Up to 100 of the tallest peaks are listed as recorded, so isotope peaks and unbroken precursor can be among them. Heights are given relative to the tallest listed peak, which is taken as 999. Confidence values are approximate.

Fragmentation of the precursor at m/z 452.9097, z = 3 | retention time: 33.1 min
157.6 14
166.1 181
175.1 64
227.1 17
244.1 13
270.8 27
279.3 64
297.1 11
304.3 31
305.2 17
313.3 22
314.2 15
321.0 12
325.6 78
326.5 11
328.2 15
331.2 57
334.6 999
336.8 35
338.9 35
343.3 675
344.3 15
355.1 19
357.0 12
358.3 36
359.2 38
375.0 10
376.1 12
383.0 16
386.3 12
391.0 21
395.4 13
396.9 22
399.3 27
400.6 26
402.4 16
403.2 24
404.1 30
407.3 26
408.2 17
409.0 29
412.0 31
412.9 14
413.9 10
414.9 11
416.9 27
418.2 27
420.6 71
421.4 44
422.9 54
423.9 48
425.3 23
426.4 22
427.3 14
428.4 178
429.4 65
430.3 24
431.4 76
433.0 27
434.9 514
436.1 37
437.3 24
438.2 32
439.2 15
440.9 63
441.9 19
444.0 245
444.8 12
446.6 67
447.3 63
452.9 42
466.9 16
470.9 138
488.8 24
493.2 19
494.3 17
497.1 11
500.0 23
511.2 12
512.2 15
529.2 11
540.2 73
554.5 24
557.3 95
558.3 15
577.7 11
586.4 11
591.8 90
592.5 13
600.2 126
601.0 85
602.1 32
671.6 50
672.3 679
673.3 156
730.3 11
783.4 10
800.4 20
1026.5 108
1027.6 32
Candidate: (+229.16)-QAQDQPERR (confidence 0.99)
Modifications: a TMT 6/10/11-plex tag on the N-terminus | Formula: C52[13C]4H94N19[15N]O19 | Theoretical neutral mass: 1355.7109 Da | Mass error: -2.6 ppm | Bonds covered: 4 of 8 | Protein match: Cytosolic endo-beta-N-acetylglucosaminidase (Engase, A6HL61) | Protein's organism: Rattus norvegicus | Measured neutral mass: 1355.707 Da
Peak identities: y2++ = 166.1 | y1 = 175.1 | y2 = 331.2 | b4++ = 336.8 | y5++ = 343.3 | b1 = 358.3 | y4 or b3 = 557.3 | b8++ = 591.8 | b4 = 672.3 | b4 isotope = 673.3 | b7 = 1026.5 | b7 isotope = 1027.6

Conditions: The biological source of the sample is Rattus norvegicus. Recorded for this sample: strain: Han Wistar (RjHan:WI); time: 12 weeks on diet; diet: CDAA and CSAA animals mixed in one TMT plex. Peptides were generated by digestion with trypsin. Fragment spectra were generated by CID and measured on Orbitrap Fusion Lumos. Fragment tolerance: 0.5 m/z.